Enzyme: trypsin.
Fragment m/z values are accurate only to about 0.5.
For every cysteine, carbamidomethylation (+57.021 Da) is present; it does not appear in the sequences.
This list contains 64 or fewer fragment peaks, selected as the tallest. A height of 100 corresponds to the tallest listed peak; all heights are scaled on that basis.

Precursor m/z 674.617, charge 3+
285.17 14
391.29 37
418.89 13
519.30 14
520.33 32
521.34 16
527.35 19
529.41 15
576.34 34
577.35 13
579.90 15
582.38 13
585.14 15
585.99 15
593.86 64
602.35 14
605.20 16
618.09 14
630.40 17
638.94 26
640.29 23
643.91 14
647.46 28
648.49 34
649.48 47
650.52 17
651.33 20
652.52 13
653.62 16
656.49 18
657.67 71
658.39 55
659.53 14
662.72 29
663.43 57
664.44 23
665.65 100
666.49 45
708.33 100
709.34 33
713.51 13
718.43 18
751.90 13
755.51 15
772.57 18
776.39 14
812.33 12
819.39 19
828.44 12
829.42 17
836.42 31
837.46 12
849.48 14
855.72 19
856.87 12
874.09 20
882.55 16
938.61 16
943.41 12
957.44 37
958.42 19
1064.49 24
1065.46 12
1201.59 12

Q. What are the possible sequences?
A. MWHYPIDNEQGMDEEK, near certain, 99%

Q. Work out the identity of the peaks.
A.
* 520.33 = y_4
* 651.33 = y_5 +M
* 708.33 = y_6 +G
* 836.42 = y_7 +Q
* 418.89 = y_7 2+
* 828.44 = b_6
* 943.41 = b_7 +D
* 529.41 = b_8 2+ +N
* 593.86 = b_9 2+ +E
* 657.67 = b_10 2+ +Q
* 751.90 = b_12 2+ +GM
* 874.09 = b_14 2+ +DE
* 938.61 = b_15 2+ +E
* 819.39 = y_7-NH3
* 709.34 = y_6 M+1
* 837.46 = y_7 M+1

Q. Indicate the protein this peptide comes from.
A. Glutamate receptor-interacting protein 1 (CGI_10026499, K1S0N3), residues 1524 to 1539 (shared; other genes: 1).

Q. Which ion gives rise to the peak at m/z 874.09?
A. The peak at m/z 874.09 comes from b_14 2+, that is, the first 14 residues (MWHYPIDNEQGMDE), charge 2+.

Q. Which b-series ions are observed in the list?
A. b6, b7, b8, b9, b10, b12, b14 and b15.